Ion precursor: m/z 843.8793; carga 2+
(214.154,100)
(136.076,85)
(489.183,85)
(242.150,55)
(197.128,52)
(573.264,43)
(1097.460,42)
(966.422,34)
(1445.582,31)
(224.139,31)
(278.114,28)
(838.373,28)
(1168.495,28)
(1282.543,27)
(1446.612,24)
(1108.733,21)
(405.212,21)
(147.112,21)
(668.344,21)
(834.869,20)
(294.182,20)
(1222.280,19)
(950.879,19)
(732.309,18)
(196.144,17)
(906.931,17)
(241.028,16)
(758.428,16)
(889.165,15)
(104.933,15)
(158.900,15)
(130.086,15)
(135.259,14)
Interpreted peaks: y1 = 147.112, y2 = 294.182, y7 = 838.373, y8 = 966.422, y9 = 1097.460, y10 = 1168.495, y11 = 1282.543, b2 = 242.150, b3 = 405.212, y1-NH3 = 130.086, b2-H2O = 224.139, b5-NH3 = 573.264, a2 = 214.154, prec-H2O 2+ = 834.869, int. YN = 278.114, Y immonium = 136.076
Top hit: QLYNAMQNSNDNFK (prob. 99%)
Modified residues: none | Calculated mass: 1685.7468 Da | Mass error: -1.6 ppm | Share of listed intensity explained: 59% | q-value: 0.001 | Neutral mass: 1685.744 Da | Stretches of unproven order: Q1-L2, N8-N12

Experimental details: Digest: trypsin. Run on Q Exactive HF, fragmented with HCD.